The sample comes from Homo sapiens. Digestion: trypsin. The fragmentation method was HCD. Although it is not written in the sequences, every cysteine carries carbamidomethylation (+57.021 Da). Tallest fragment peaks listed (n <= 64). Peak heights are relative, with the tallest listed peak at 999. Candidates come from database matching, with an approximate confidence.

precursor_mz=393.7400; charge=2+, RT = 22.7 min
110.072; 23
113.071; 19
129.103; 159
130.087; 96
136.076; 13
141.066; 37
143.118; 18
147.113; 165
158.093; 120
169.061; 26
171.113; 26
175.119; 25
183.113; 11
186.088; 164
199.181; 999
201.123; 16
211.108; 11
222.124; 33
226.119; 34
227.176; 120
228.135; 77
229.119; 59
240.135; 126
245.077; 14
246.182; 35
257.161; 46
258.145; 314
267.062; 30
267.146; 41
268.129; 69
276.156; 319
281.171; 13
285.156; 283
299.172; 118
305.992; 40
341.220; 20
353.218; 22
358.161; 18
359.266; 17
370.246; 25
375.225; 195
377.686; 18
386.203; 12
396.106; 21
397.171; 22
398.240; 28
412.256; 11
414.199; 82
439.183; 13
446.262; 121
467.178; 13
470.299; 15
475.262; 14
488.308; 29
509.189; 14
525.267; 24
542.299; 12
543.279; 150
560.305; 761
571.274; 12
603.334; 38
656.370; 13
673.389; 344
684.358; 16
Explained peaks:
y1-H2O	129.10
y1-NH3	130.09
internal AV-CO	143.12
y1	147.11
internal NA-CO	158.09
internal AV	171.11
internal NA	186.09
a2	199.18
internal VE-CO	201.12
internal VE-H2O	211.11
b2	227.18
internal IN	228.14
internal VE	229.12
y2-H2O	258.15
y2	276.16
internal NAV	285.16
internal INA	299.17
b3	341.22
y3	375.23
internal INAV	398.24
b4	412.26
internal NAVE	414.20
y4	446.26
y5-H2O	542.30
y5-NH3	543.28
y5	560.31
y6	673.39
Peptide call: IINAVEK
Confidence: confident, 99%
PTMs: none | Theoretical neutral mass: 785.4647 Da | Explained intensity: 83% | Bond coverage: 6 of 6 | Source protein: DNA polymerase epsilon subunit 2 (POLE2, P56282) | Organism: Homo sapiens